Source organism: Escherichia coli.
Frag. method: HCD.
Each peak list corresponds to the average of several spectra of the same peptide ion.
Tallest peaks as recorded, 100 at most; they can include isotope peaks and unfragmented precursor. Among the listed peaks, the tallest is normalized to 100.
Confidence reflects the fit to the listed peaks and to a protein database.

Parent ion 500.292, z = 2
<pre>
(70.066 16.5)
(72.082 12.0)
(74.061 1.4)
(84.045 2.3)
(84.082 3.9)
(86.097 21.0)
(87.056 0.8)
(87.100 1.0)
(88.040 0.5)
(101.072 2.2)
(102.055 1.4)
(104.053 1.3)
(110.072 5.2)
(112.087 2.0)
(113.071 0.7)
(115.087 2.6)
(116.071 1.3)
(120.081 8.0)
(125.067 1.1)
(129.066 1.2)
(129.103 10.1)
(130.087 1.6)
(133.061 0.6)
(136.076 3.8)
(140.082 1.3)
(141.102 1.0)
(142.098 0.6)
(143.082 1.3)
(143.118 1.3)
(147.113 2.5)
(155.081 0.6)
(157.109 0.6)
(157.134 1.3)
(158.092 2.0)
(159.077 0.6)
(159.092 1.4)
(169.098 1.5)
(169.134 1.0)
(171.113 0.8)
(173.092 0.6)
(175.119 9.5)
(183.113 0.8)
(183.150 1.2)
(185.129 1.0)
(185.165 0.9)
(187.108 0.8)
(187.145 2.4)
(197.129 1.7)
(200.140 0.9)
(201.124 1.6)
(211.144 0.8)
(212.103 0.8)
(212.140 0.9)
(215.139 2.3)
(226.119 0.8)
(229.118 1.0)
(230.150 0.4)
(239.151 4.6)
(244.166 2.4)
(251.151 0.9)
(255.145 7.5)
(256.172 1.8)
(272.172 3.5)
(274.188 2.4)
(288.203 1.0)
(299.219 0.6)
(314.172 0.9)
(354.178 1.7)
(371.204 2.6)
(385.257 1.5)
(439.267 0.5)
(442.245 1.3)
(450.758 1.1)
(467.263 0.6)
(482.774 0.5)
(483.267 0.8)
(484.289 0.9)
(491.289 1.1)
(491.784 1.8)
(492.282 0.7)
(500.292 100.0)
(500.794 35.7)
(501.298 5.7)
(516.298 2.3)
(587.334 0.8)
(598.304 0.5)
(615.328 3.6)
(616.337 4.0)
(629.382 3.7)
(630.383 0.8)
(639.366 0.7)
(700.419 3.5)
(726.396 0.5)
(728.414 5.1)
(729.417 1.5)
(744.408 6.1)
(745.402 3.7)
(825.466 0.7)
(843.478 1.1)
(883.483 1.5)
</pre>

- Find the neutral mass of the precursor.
  With 1.00728 as the proton mass, (m/z − 1.00728) × 2 = 998.569 Da.

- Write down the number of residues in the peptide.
  Residues: 8.

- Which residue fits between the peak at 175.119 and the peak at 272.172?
  A difference of 97.053 is observed; it matches proline (P), residue mass 97.053.

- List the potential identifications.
    VRDIMIPR, probability 0.99

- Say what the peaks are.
  - y1, 175.119
- y2, 272.172
- y3, 385.257
- y4, 516.298
- y5, 629.382
- y6, 744.408
- y7^2+, 450.758
- b3, 371.204
- b4, 484.289
- b5, 615.328
- b6, 728.414
- b7, 825.466
- y1-H2O, 157.109
- y1-NH3, 158.092
- y2-NH3, 255.145
- y6-H2O, 726.396
- y7-NH3, 883.483
- y7-NH3^2+, 442.245
- b2-NH3, 239.151
- b3-NH3, 354.178
- b4-NH3, 467.263
- b5-NH3, 598.304
- a5, 587.334
- a6, 700.419
- precursor-H2O^2+, 491.289
- precursor-NH3^2+, 491.784
- precursor^2+, 500.292
- internal IP-CO, 183.150
- internal DI-CO, 201.124
- internal IP, 211.144
- internal DI, 229.118
- imm(P), 70.066
- imm(V), 72.082
- imm(L/I), 86.097
- imm(D), 88.040
- imm(M), 104.053
- imm(R-NH3), 112.087
- imm(L/I) isotope, 87.100
- precursor-NH3^2+ isotope, 492.282
- precursor^2+ isotope, 500.794
- precursor^2+ 2nd isotope, 501.298
- y5 isotope, 630.383
- b6 isotope, 729.417
- y6 isotope, 745.402

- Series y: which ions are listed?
  y1, y2, y3, y4, y5, y6 and y7.

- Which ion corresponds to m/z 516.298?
  The ion observed at m/z 516.298 is y4. It represents the last 4 residues (MIPR), charge 1+.

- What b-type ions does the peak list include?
  b3, b4, b5, b6 and b7.

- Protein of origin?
  Magnesium and cobalt efflux protein CorC (corC, P0AE78), residues 69 to 76.